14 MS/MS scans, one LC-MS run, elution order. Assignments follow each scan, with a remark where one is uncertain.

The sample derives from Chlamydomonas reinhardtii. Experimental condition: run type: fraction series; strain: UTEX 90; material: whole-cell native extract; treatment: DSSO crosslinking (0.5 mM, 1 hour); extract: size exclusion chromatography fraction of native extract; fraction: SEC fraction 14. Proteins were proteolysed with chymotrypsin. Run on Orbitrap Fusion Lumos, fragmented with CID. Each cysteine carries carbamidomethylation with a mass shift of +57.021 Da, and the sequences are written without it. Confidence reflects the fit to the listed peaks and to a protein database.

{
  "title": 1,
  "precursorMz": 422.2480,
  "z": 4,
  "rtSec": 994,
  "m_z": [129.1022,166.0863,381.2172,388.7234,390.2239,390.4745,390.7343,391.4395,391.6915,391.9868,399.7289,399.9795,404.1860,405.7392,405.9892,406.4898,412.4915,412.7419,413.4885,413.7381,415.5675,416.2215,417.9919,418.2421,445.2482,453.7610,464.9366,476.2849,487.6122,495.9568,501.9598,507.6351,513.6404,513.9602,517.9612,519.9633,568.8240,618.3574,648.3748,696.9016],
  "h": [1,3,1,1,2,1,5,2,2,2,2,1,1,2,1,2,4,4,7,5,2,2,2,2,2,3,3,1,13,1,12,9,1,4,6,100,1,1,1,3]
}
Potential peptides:
* KPPQVAREGTKKTVF (confidence 90%)
Elemental formula: C76H128N22O21 | Taxon: Chlamydomonas reinhardtii | Neutral mass: 1684.963 Da
Peak annotations: y1+ = 166.0863; y14++++ = 390.2239; y14++++ 13C = 390.4745; y7++ = 390.7343; precursor-NH3++++ = 417.9919; precursor-NH3++++ 13C = 418.2421; b8-NH3++ = 445.2482; b8++ = 453.7610; y4-H2O+ = 476.2849; y13+++ = 487.6122; b14+++ = 507.6351; y14+++ = 519.9633; y10++ = 568.8240; y11++ = 618.3574

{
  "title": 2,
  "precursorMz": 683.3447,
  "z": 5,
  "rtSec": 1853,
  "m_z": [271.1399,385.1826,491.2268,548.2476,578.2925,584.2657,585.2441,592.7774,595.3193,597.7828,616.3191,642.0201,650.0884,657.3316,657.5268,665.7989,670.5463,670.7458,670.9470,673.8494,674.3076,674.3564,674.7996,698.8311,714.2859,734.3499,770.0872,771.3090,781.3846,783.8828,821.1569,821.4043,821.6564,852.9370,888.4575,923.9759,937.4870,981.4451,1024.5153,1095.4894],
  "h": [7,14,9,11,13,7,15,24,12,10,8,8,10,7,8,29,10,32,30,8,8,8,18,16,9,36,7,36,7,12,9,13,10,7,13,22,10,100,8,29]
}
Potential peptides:
* ERSNTPGARGAPSDAVAAEQEKERANRM[Oxidation]ATIL (confidence 60%)
Neutral mass: 3411.687 Da
Peak annotations: y16+++ = 616.3191; precursor-CH4SO^5 = 670.5463; precursor-CH4SO^5 13C = 670.7458; precursor-CH4SO^5 13C2 = 670.9470; b14++ = 698.8311; b15++ = 734.3499; b16++ = 783.8828; y14++ = 852.9370; y15++ = 888.4575; y16++ = 923.9759

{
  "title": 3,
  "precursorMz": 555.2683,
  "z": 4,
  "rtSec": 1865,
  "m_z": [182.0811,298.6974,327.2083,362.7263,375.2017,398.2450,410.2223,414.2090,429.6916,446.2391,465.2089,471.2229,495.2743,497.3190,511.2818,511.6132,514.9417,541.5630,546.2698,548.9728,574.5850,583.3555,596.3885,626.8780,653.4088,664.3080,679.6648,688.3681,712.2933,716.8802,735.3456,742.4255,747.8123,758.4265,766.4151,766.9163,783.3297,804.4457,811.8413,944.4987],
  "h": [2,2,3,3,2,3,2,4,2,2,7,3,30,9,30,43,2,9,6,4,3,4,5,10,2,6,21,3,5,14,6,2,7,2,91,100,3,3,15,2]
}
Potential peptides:
* RGIVAVGAADCDTHKEVAGEY (confidence 90%)
Elemental formula: C93H148N28O33S | Taxon: Chlamydomonas reinhardtii | Neutral mass: 2217.044 Da
Peak annotations: y1+ = 182.0811; b6++ = 298.6974; b8++ = 362.7263; b9++ = 398.2450; b5+ = 497.3190; y15+++ = 541.5630; y16+++ = 574.5850; b6+ = 596.3885; b7+ = 653.4088; b20+++ = 679.6648; y12++ = 712.2933; y13++ = 747.8123; y14++ = 783.3297; y15++ = 811.8413

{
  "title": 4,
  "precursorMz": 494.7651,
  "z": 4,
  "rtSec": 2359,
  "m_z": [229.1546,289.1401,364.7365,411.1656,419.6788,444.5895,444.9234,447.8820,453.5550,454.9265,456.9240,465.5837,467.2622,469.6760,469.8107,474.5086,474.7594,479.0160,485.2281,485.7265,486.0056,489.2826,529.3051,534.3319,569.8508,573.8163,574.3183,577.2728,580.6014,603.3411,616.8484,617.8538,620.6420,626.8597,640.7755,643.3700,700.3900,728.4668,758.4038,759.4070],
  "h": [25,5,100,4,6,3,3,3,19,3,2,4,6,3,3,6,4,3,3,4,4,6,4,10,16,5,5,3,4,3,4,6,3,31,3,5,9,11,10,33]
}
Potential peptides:
* VHNPENM[Oxidation]AEAQLLPRKL (confidence 90%)
Elemental formula: C85H142N26O26S | Taxon: Chlamydomonas reinhardtii | Neutral mass: 1975.031 Da
Peak annotations: b5++ = 289.1401; b7-NH3++ = 411.1656; b7++ = 419.6788; y12+++ = 467.2622; y8++ = 469.8107; y9++ = 534.3319; y10++ = 569.8508; b5+ = 577.2728; y11++ = 643.3700; y12++ = 700.3900

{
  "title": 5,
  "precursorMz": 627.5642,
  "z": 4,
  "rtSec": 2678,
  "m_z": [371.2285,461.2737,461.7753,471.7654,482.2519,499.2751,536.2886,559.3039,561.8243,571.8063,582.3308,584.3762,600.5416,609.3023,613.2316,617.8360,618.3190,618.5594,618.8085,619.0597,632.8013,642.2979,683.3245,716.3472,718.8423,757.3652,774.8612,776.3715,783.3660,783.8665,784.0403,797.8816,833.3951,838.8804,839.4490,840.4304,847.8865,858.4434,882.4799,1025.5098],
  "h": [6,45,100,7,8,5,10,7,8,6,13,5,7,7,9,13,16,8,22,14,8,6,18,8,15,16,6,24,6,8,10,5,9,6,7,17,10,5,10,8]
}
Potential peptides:
* KITLQTQEEATDADM[Oxidation]RDVRASL (confidence 90%)
Elemental formula: C102H175N31O40S | Taxon: Chlamydomonas reinhardtii | Neutral mass: 2506.228 Da
Peak annotations: b8++ = 471.7654; y8++ = 482.2519; b9++ = 536.2886; b10++ = 571.8063; b5+ = 584.3762; y11++ = 632.8013; y12++ = 683.3245; y13++ = 718.8423; y14++ = 783.3660; y14++ 13C = 783.8665; y15-H2O++ = 838.8804; y15++ = 847.8865

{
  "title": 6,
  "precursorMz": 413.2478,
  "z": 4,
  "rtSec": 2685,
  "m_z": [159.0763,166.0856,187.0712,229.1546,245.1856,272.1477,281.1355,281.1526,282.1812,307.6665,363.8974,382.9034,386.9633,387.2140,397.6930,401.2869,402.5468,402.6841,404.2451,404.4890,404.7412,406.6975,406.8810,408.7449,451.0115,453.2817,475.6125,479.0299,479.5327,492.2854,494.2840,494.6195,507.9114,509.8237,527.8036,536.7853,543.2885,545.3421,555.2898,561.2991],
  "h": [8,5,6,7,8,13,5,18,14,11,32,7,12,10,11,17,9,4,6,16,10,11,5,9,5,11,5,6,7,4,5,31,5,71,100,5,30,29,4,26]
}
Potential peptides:
* KGKLHLIDLAGSERL (confidence 90%)
Elemental formula: C73H128N22O21 | Taxon: Chlamydomonas reinhardtii | Neutral mass: 1648.962 Da
Peak annotations: y5-H2O++ = 272.1477; y5++ = 281.1526; y6-H2O++ = 307.6665; b10+++ = 363.8974; b11+++ = 382.9034; precursor-H2O++++ = 408.7449; b8++ = 453.2817; b9++ = 509.8237; y5-H2O+ = 543.2885; b10++ = 545.3421; y5+ = 561.2991

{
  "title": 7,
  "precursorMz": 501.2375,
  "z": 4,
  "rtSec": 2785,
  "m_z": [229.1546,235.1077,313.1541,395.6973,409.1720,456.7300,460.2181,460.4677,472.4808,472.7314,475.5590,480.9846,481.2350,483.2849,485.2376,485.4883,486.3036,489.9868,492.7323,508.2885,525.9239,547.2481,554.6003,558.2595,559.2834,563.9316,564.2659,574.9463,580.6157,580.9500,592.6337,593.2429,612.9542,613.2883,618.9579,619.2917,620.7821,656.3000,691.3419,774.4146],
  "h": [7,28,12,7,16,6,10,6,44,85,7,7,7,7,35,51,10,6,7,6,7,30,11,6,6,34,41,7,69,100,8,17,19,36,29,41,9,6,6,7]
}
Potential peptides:
* DFGKDKAFPM[Oxidation]RDQHFF (confidence 90%)
Elemental formula: C92H128N24O25S | Taxon: Chlamydomonas reinhardtii | Neutral mass: 2000.921 Da
Peak annotations: a2+ = 235.1077; y2+ = 313.1541; y15++++ = 472.4808; y15++++ 13C = 472.7314; b12+++ = 475.5590; precursor-CH4SO++++ = 485.2376; precursor-CH4SO++++ 13C = 485.4883; y8++ = 547.2481; b14+++ = 563.9316; b14+++ 13C = 564.2659; y14+++ = 580.6157; y14+++ 13C = 580.9500; b15+++ = 612.9542; b15+++ 13C = 613.2883; y9++ = 620.7821; y10++ = 656.3000; b6+ = 691.3419

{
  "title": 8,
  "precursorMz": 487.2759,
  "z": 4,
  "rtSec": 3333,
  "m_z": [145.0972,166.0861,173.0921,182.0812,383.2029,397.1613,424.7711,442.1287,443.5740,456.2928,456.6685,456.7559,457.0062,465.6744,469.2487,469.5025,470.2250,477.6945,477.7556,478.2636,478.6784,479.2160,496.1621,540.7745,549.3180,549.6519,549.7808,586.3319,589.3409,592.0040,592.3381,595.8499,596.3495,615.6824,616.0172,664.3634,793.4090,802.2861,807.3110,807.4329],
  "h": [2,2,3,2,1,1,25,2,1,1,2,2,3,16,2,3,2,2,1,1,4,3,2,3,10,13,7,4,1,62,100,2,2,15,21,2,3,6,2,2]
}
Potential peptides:
* TAQARDINLDIKRVVAY (confidence 90%)
Elemental formula: C85H144N26O26 | Taxon: Chlamydomonas reinhardtii | Neutral mass: 1945.074 Da
Peak annotations: a2+ = 145.0972; b2+ = 173.0921; y1+ = 182.0812; y7++ = 424.7711; b10-H2O++ = 540.7745; y14+++ = 549.3180; y14+++ 13C = 549.6519; b10++ = 549.7808; y15+++ = 592.0040; y15+++ 13C = 592.3381; y10++ = 595.8499; y10++ 13C = 596.3495; y16+++ = 615.6824; y16+++ 13C = 616.0172

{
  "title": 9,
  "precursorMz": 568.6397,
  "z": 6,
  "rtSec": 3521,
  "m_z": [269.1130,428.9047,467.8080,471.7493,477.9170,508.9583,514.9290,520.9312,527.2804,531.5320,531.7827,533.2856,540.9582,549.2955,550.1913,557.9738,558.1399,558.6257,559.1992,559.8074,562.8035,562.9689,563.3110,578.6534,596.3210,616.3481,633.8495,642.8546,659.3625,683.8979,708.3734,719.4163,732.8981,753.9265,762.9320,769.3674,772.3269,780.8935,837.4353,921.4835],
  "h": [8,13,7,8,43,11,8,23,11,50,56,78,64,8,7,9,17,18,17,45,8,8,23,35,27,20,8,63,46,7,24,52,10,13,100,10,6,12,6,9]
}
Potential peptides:
* KARISRGELDSAM[Oxidation]ELLPQIPKDQHNAVARF (confidence 60%)
Neutral mass: 3405.795 Da
Peak annotations: b12+++ = 428.9047; y8++ = 471.7493; b13+++ = 477.9170; b14+++ = 520.9312; y14+++ = 540.9582; precursor-CH4SO^6 = 557.9738; precursor-CH4SO^6 13C = 558.1399; b15+++ = 558.6257; y15+++ = 578.6534; b16+++ = 596.3210; y16+++ = 616.3481; b12-H2O++ = 633.8495; b12++ = 642.8546; y17+++ = 659.3625; y18+++ = 708.3734; b14++ = 780.8935; b15++ = 837.4353

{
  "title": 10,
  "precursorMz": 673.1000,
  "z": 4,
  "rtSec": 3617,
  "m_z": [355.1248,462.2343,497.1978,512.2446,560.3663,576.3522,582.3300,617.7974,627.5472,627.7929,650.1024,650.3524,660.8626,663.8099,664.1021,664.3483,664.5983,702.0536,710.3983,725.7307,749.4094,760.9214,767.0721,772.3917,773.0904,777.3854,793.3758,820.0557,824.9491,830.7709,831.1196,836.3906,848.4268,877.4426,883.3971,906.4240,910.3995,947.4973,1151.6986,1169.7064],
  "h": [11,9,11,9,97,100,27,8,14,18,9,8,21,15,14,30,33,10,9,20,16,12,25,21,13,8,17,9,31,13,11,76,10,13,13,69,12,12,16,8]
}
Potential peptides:
* EDQAAADRAIQTVNQKEIEGKIVY (confidence 90%)
Elemental formula: C115H189N33O41 | Taxon: Chlamydomonas reinhardtii | Neutral mass: 2688.371 Da
Peak annotations: b3-H2O+ = 355.1248; b5-H2O+ = 497.1978; b10-H2O++ = 512.2446; y11++ = 660.8626; y18+++ = 702.0536; y12++ = 710.3983; y19+++ = 725.7307; y20+++ = 749.4094; y13++ = 760.9214; y21+++ = 773.0904; y14++ = 824.9491; b9-H2O+ = 910.3995

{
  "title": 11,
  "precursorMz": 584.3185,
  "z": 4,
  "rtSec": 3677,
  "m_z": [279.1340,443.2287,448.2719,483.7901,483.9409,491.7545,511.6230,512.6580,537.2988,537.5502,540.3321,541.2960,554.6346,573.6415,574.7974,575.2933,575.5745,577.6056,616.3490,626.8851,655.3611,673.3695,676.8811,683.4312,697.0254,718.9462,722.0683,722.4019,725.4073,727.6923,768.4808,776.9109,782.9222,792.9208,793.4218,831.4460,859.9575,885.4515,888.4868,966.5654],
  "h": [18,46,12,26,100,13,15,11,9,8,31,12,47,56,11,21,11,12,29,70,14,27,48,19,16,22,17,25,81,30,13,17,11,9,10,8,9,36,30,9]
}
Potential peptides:
* CKTIIGPDPPGLQRGNGRLVW (confidence 90%)
Elemental formula: C103H168N32O28S | Taxon: Chlamydomonas reinhardtii | Neutral mass: 2333.245 Da
Peak annotations: b8++ = 443.2287; y13+++ = 483.9409; b9++ = 491.7545; y15+++ = 554.6346; y16+++ = 573.6415; b5+ = 616.3490; b6-H2O+ = 655.3611; b6+ = 673.3695; y12++ = 676.8811; y13++ = 725.4073; y14++ = 782.9222; y15++ = 831.4460; y16++ = 859.9575; b8+ = 885.4515

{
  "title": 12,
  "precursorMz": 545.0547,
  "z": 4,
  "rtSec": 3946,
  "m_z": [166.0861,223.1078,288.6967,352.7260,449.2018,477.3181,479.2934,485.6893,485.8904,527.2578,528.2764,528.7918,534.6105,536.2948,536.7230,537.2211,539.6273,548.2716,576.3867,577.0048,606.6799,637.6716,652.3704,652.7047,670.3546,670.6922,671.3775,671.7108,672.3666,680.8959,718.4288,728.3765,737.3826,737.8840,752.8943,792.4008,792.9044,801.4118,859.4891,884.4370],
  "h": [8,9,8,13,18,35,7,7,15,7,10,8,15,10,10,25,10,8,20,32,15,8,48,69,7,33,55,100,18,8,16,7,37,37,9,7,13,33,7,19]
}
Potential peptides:
* HLIIVQDGDPTKKIAVPEGF (confidence 90%)
Elemental formula: C100H161N25O29 | Taxon: Chlamydomonas reinhardtii | Neutral mass: 2176.190 Da
Peak annotations: y1+ = 166.0861; y2+ = 223.1078; b5++ = 288.6967; b6++ = 352.7260; y4+ = 449.2018; b4+ = 477.3181; y15+++ = 534.6105; y5+ = 548.2716; b5+ = 576.3867; b16+++ = 577.0048; b18+++ = 652.3704; b18+++ 13C = 652.7047; b19+++ = 671.3775; b19+++ 13C = 671.7108; y14-H2O++ = 728.3765; y14++ = 737.3826; y14++ 13C = 737.8840; y15-H2O++ = 792.4008; y15-NH3++ = 792.9044; y15++ = 801.4118

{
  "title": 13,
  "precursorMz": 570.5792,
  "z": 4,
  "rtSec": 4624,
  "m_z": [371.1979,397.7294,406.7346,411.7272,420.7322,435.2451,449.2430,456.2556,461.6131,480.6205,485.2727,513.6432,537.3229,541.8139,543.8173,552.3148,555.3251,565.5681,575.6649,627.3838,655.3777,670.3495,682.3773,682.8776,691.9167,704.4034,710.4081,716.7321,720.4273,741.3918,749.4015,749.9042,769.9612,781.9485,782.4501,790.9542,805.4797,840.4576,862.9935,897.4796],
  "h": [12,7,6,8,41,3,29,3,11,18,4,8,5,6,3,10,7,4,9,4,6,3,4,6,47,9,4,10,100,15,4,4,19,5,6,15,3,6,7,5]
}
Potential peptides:
* AREVVDAVGPVVVEAAKKTVEL (confidence 90%)
Elemental formula: C101H175N27O32 | Neutral mass: 2278.288 Da
Peak annotations: b7++ = 371.1979; b8-H2O++ = 411.7272; b8++ = 420.7322; b9++ = 449.2430; b4+ = 456.2556; y13+++ = 461.6131; y14+++ = 480.6205; y15+++ = 513.6432; y16+++ = 537.3229; b5+ = 555.3251; y17+++ = 575.6649; b6+ = 670.3495; y13++ = 691.9167; b21+++ = 716.7321; y14++ = 720.4273; b7+ = 741.3918; y15++ = 769.9612; y16++ = 805.4797; b8+ = 840.4576; y17++ = 862.9935; b9+ = 897.4796

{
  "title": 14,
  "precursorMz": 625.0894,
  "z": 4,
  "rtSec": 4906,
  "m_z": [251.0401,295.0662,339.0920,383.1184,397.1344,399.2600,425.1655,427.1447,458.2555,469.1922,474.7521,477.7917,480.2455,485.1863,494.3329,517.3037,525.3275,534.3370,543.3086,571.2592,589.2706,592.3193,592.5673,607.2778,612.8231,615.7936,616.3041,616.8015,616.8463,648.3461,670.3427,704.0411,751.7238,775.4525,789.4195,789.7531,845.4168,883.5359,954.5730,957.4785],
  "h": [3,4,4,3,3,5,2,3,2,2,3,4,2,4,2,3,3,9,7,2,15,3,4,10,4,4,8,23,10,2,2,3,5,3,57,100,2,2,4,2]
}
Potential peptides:
* LAREDALVVDVRSEAQRAESGIL (confidence 60%)
Neutral mass: 2496.328 Da
Peak annotations: b21+++ = 751.7238; b22+++ = 789.4195; b22+++ 13C = 789.7531